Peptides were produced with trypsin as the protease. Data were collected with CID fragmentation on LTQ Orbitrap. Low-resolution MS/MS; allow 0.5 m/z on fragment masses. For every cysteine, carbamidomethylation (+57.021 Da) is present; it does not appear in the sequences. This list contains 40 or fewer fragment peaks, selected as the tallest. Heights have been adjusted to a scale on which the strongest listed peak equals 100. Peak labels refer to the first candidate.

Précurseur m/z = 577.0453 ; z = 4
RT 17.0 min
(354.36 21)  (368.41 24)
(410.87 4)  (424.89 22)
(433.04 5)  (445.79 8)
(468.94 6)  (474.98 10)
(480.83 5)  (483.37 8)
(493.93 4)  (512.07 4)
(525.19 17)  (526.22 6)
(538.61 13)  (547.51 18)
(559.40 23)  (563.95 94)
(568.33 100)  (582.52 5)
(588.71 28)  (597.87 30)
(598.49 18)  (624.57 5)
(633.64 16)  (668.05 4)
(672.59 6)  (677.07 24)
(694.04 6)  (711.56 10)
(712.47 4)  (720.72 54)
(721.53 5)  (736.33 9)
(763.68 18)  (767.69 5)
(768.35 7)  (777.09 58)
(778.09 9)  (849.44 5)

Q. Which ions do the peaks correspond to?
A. y8++ = 483.37, y10++ = 597.87, y11++ = 633.64, y12++ = 677.07, y13++ = 720.72, y14++ = 777.09, b4-H2O = 525.19, b6-NH3 = 736.33, b7-NH3 = 849.44, y9++ or b10-H2O++ = 547.51, y16+++ or y10-H2O++ = 588.71

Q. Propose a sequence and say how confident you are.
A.
1) QYNHPILSSATQTPTHEKPR, confident

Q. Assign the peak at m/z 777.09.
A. Ion: y14++. m/z: 777.09. Corresponds to the last 14 residues (LSSATQTPTHEKPR), charge 2+.

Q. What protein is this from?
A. Protein shisa-6 (Shisa6, Q3UH99), residues 276 to 295.

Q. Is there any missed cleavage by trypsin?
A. None.